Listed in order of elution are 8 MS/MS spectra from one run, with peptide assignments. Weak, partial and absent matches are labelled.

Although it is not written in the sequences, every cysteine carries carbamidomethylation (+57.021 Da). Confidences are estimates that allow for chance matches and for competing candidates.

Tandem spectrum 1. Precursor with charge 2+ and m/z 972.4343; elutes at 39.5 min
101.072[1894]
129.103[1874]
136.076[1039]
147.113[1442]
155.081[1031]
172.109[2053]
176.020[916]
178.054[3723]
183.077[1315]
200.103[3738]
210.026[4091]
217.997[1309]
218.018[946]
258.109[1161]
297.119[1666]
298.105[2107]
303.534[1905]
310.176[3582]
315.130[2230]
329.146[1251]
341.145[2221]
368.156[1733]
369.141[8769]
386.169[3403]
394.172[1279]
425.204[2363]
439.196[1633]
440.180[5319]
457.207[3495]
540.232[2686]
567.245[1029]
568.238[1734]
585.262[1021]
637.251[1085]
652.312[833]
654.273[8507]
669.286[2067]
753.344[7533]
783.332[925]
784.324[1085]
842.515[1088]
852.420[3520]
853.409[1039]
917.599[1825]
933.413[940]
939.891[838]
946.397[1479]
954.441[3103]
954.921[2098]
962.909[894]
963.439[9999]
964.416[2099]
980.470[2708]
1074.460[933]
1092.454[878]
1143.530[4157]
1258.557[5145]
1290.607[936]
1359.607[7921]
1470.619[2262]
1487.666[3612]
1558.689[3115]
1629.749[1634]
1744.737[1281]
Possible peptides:
1. QADAAQTDYQVVNDDYK (near certain)
Fragment ions: 101.072 a1, 129.103 y1-H2O, 136.076 imm Y, 147.113 y1, 172.109 a2, 183.077 b2-NH3, 200.103 b2, 258.109 internal ADA, 297.119 b3-H2O, 298.105 b3-NH3, 310.176 y2, 315.130 b3, 329.146 internal VND, 368.156 b4-H2O, 369.141 b4-NH3, 386.169 b4, 425.204 y3, 439.196 b5-H2O, 440.180 b5-NH3, 457.207 b5, 540.232 y4, 567.245 b6-H2O, 568.238 b6-NH3, 585.262 b6, 637.251 y5-NH3, 654.273 y5, 669.286 b7-NH3, 753.344 y6, 783.332 b8-H2O, 784.324 b8-NH3, 852.420 y7, 946.397 b9-H2O, 963.439 parent-H2O 2+, 964.416 b9, 980.470 y8, 1074.460 b10-H2O, 1092.454 b10, 1143.530 y9, 1258.557 y10, 1290.607 b12, 1359.607 y11, 1470.619 y12-NH3, 1487.666 y12, 1558.689 y13, 1629.749 y14

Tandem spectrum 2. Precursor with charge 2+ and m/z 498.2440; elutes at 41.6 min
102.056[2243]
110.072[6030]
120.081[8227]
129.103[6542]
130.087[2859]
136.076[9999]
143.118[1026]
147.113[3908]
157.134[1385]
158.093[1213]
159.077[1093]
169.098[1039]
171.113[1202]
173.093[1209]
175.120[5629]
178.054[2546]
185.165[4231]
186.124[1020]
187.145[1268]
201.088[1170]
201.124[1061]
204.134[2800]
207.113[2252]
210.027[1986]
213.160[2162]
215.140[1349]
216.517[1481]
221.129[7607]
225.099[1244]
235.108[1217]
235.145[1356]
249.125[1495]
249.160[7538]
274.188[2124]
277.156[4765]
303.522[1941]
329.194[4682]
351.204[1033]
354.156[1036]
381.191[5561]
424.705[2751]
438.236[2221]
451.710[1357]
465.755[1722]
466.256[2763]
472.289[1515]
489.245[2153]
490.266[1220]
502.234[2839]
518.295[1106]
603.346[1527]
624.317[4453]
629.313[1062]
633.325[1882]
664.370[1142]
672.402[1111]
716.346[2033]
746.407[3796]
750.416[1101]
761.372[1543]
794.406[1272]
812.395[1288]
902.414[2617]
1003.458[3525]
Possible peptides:
1. FSHWSFGK (near certain)
Fragment ions: 110.072 imm H, 120.081 imm F, 129.103 y1-H2O, 130.087 y1-NH3, 147.113 y1, 186.124 y2-H2O, 204.134 y2, 207.113 a2, 235.108 b2, 351.204 y3, 354.156 b3-H2O, 381.191 y6 2+, 424.705 y7 2+, 438.236 y4, 624.317 y5, 761.372 y6

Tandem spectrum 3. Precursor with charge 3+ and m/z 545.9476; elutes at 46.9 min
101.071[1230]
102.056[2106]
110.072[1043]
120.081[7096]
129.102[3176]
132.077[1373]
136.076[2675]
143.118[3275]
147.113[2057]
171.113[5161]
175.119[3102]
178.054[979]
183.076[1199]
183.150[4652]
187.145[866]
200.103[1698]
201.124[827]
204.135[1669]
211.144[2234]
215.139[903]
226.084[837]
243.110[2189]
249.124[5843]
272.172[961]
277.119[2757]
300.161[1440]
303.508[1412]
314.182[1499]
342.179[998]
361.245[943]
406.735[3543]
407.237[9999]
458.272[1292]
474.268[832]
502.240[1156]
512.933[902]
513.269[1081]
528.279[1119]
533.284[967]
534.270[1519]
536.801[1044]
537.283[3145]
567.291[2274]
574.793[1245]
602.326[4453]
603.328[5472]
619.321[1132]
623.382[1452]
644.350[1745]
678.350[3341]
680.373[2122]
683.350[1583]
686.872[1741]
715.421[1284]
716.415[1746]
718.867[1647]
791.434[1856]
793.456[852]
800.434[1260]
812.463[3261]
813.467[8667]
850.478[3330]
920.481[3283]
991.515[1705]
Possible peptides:
1. AQM(ox)NM(ox)IEAIKDALR (very likely)
Fragment ions: 101.071 imm Q, 102.056 imm E, 175.119 y1, 183.076 b2-NH3, 200.103 b2, 458.272 y8 2+, 474.268 y4, 686.872 y12-CH4SO 2+, 718.867 y12 2+

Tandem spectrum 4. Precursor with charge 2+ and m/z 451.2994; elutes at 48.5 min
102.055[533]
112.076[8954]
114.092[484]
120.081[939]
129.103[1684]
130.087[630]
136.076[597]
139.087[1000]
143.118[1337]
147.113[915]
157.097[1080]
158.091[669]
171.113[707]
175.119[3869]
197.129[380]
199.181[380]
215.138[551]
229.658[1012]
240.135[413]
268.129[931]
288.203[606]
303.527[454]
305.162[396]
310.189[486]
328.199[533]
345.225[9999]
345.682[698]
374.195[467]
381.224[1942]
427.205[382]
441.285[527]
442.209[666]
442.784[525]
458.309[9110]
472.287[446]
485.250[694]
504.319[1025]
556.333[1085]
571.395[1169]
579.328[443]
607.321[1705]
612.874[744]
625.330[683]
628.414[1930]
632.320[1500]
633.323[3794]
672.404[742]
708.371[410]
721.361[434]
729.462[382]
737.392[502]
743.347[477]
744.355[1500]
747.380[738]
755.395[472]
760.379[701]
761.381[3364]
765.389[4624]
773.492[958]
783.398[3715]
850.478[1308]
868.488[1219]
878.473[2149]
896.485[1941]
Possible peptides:
1. KGIVPFLK (toss-up)
Fragment ions: 120.081 imm F, 129.103 y1-H2O, 130.087 y1-NH3, 147.113 y1, 442.784 parent-NH3 2+, 504.319 y4, 773.492 y7
Likely interfering peptide: ELRPETGLLGIR, 3+, precursor 451.94. Ions: 175.119 y1, 288.203 y2, 345.225 y3, 458.309 y4, 571.395 y5, 625.330 b5, 628.414 y6, 729.462 y7, 783.398 b7, 896.485 b8

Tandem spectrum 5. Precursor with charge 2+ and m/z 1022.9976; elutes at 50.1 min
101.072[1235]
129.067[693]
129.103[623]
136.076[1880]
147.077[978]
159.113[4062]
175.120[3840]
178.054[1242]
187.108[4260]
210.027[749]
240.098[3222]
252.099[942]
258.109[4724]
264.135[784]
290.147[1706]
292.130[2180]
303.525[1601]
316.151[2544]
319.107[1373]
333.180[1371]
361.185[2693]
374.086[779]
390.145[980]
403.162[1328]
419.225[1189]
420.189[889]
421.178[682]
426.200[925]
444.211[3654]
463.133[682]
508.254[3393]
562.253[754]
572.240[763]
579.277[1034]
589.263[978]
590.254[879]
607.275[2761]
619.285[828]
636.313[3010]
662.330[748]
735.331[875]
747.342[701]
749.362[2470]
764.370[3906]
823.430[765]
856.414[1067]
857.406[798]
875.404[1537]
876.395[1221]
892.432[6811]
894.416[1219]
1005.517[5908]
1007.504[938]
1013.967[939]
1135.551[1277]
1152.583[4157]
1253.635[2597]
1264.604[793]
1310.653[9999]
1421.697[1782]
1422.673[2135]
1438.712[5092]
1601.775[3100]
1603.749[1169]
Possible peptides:
1. SVEQYQGTFIQQQFADR (near certain)
Fragment ions: 101.072 imm Q, 136.076 imm Y, 159.113 a2, 175.120 y1, 187.108 b2, 240.098 internal EQ-H2O, 258.109 internal EQ, 264.135 internal QY-CO, 290.147 y2, 292.130 internal QY, 316.151 b3, 361.185 y3, 420.189 internal QYQ, 426.200 b4-H2O, 444.211 b4, 508.254 y4, 579.277 a5, 589.263 b5-H2O, 590.254 b5-NH3, 607.275 b5, 619.285 y5-NH3, 636.313 y5, 735.331 b6, 747.342 y6-NH3, 764.370 y6, 856.414 y14-H2O 2+, 892.432 y7, 1005.517 y8, 1135.551 b10-H2O, 1152.583 y9, 1253.635 y10, 1310.653 y11, 1421.697 y12-NH3, 1438.712 y12, 1601.775 y13

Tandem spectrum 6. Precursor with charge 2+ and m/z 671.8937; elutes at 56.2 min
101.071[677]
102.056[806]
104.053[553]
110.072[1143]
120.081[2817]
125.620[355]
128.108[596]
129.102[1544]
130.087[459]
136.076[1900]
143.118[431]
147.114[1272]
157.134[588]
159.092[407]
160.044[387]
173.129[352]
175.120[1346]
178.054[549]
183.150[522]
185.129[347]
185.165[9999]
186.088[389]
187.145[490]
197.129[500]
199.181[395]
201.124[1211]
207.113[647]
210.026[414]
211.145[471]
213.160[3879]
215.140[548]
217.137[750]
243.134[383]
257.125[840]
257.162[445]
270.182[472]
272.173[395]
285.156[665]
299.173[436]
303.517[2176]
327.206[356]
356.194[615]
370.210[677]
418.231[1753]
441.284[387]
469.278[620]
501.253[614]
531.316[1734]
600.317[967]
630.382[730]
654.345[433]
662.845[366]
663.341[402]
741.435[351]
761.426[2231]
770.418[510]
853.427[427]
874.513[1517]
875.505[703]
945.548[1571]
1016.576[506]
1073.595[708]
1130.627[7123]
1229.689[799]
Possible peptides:
1. IVGGAAIMVLGVDK (near certain)
Fragment ions: 104.053 imm M, 129.102 y1-H2O, 130.087 y1-NH3, 147.114 y1, 157.134 internal AI-CO, 185.129 internal AI, 185.165 a2, 186.088 internal GGA, 213.160 b2, 257.125 internal GGAA, 270.182 b3, 285.156 internal VGGA, 327.206 b4, 418.231 y4, 441.284 a6, 469.278 b6, 531.316 y5, 630.382 y6, 761.426 y7, 874.513 y8, 945.548 y9, 1016.576 y10, 1073.595 y11, 1130.627 y12, 1229.689 y13

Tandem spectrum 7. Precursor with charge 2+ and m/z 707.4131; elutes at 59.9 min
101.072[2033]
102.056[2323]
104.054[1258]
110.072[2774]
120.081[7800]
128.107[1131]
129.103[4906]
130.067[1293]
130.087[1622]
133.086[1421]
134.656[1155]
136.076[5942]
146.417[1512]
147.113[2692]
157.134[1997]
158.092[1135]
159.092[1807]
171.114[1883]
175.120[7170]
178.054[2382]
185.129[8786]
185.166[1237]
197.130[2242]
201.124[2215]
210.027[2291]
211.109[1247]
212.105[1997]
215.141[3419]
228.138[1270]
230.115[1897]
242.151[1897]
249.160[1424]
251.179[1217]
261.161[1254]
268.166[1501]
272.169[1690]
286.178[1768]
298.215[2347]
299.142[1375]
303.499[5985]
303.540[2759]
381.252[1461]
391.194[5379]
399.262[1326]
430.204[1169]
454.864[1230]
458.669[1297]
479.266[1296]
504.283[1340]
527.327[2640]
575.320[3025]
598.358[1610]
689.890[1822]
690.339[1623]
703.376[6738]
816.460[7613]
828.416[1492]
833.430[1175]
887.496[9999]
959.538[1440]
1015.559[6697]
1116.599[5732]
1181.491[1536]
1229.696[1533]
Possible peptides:
1. LALTQAIQALSER (near certain)
Fragment ions: 101.072 imm Q, 102.056 imm E, 157.134 a2, 158.092 y1-NH3, 175.120 y1, 185.129 b2, 197.130 internal LT-H2O, 201.124 internal LS, 212.105 internal TQ-H2O, 215.141 internal LT, 230.115 internal TQ, 242.151 internal IQ, 268.166 internal ALT-H2O, 286.178 internal ALT, 298.215 b3, 381.252 b4-H2O, 391.194 y3, 399.262 b4, 504.283 y4, 527.327 b5, 575.320 y5, 598.358 b6, 703.376 y6, 816.460 y7, 887.496 y8, 1015.559 y9, 1116.599 y10, 1229.696 y11

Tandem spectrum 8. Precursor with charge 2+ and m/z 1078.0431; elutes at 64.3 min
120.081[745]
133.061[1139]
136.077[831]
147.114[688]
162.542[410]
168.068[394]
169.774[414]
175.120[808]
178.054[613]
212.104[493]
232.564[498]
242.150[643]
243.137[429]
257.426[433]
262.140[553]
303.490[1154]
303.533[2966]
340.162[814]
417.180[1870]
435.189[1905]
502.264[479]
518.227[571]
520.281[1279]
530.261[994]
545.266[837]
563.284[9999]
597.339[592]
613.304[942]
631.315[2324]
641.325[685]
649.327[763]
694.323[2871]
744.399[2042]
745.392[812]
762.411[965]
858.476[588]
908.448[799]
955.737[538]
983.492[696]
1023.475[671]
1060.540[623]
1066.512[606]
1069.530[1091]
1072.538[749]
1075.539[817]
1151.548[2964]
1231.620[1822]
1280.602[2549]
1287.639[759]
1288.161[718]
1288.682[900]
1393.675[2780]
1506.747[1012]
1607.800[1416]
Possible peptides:
1. FGTEITILEGADTIMPGFDK (near certain)
Fragment ions: 120.081 imm F, 147.114 y1, 243.137 internal EI, 262.140 y2, 417.180 b4-H2O, 435.189 b4, 530.261 b5-H2O, 545.266 y5-H2O, 563.284 y5, 631.315 b6-H2O, 649.327 b6, 694.323 y6, 744.399 b7-H2O, 762.411 b7, 908.448 y8, 1023.475 y9, 1069.530 parent-NH3 2+, 1151.548 y11, 1280.602 y12, 1393.675 y13, 1506.747 y14, 1607.800 y15

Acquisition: The specimen is from Cohnella sp. A xanthan-degrading Cohnella sp. isolate from spoiled food thickener was grown on LB, glucose mineral medium or xanthan mineral medium. Culture supernatant secretomes (three biological replicates per medium) were compared by label-free proteomics to find xanthan-induced enzymes, leading to the xanthanase CspXan9 and its novel CBM66 xanthan-binding module. Culture supernatants in LDS buffer, short NuPAGE run, in-gel trypsin digestion; nanoLC C18 110 min gradient on Q Exactive HF-X, positive DDA HCD; MaxQuant LFQ. Experimental condition: strain: 56 VKM B-36720; genome: JAZDQE000000000; material: culture supernatant (secretome); extract: in-gel tryptic digest. Proteolytic enzyme: trypsin. Ion dissociation was performed by HCD.